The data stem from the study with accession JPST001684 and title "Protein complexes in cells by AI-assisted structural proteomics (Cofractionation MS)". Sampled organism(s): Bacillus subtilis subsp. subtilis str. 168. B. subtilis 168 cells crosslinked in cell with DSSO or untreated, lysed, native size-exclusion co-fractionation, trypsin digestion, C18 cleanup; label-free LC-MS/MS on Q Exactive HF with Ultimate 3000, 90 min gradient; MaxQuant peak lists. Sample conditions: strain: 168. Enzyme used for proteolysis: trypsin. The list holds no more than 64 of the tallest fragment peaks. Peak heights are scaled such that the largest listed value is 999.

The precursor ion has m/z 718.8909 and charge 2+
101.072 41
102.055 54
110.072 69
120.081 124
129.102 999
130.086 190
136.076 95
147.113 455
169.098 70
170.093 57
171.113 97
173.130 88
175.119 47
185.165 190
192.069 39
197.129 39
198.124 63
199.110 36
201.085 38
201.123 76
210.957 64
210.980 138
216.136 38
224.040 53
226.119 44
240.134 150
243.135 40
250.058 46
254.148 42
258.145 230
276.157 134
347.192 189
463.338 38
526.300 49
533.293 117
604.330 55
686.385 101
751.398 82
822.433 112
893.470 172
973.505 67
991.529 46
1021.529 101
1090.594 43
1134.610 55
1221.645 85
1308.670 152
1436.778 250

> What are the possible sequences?
KSSLQAAFASVAEK, 99%

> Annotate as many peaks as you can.
129.102 (y1-H2O); 147.113 (y1); 1436.778 (precursor); 258.145 (y2-H2O); 130.086 (y1-NH3); 347.192 (y3); 893.470 (y9); 1308.670 (y13); 276.157 (y2); 120.081 (immonium F); 533.293 (y5); 822.433 (y8); 686.385 (b7); 1021.529 (y10); 171.113 (int VA); 173.130 (int SL-CO); 1221.645 (y12); 751.398 (y7); 201.123 (int SL); 973.505 (b10-H2O); 198.124 (b2-H2O); 1134.610 (y11); 604.330 (y6); 102.055 (immonium E); 526.300 (b5-H2O); 991.529 (b10); 1090.594 (b11); 101.072 (immonium Q); 201.085 (int AE); 216.136 (b2); 199.110 (b2-NH3)

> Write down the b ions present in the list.
b2, b7, b10 and b11.

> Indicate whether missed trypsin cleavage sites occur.
Count: 1. Location: after K1.

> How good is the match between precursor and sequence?
The error is +0.1 ppm relative to the theoretical m/z of 718.8908.